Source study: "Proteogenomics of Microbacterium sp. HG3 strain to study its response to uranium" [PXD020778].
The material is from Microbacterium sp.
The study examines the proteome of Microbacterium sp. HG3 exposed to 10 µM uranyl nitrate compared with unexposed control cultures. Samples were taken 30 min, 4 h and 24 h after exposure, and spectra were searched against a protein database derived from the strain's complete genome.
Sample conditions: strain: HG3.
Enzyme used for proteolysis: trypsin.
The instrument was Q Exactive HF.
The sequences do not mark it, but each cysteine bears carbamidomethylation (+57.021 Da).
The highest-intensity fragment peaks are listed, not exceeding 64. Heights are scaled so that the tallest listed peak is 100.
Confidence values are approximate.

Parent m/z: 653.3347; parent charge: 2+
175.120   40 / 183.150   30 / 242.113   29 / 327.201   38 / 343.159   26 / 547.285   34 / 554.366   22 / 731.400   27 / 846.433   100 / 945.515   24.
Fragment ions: y1 (175.12), b3-H2O (242.11), b4-H2O (343.16), y5 (547.29), y7 (731.40), y8 (846.43), y9 (945.52)
First choice: STATVDIAGDTVR
Probability: 90%
Not ruled out: -
Elemental formula: C53H92N16O22
Calculated mass: 1304.6572 Da
Mass error: -1.8 ppm
Bond coverage: 5 of 12
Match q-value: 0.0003
Neutral mass: 1304.655 Da